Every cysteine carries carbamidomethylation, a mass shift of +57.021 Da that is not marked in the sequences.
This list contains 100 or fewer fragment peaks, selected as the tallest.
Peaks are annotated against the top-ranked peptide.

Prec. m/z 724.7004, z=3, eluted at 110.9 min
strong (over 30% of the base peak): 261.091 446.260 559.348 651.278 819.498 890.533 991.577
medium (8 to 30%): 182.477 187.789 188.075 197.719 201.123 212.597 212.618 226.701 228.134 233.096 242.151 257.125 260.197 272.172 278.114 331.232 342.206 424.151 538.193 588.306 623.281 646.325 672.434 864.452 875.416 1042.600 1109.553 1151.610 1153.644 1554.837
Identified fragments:
* 260.197 = y2 +LK
* 331.232 = y3 +A
* 446.260 = y4 +D
* 559.348 = y5 +L
* 672.434 = y6 +L
* 819.498 = y7 +F
* 890.533 = y8 +A
* 991.577 = y9 +T
* 1151.610 = y10 +C
* 261.091 = b2 +ME
* 424.151 = b3 +Y
* 538.193 = b4 +N
* 651.278 = b5 +L
* 233.096 = a2
* 623.281 = a5
* 228.134 = int(NL)
* 242.151 = int(IQ)
* 257.125 = int(QQ)
* 278.114 = int(YN)
Best hit: MEYNLIQQCTAFLLDALK with an M+1 precursor
Confidence in the match: probable
Lower-ranked matches: -
Modified residues: only the fixed ones | Formula: C97H155N23O29S2 | Monoisotopic mass: 2170.0802 Da | Measured neutral mass: 2171.079 Da (M+1 peak) | Residues the ladder does not order: M1-E2, I6-Q8, L17-K18

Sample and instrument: Sampled organism(s): Homo sapiens. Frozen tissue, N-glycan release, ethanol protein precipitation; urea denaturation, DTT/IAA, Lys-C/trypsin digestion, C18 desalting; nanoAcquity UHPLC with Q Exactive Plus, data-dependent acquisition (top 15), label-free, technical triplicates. Recorded for this sample: material: lung tissue; clinical group: adjacent non-malignant lung tissue; method: nanoLC-MS/MS, Q Exactive Plus, data-dependent, label-free. The fragments were produced by HCD.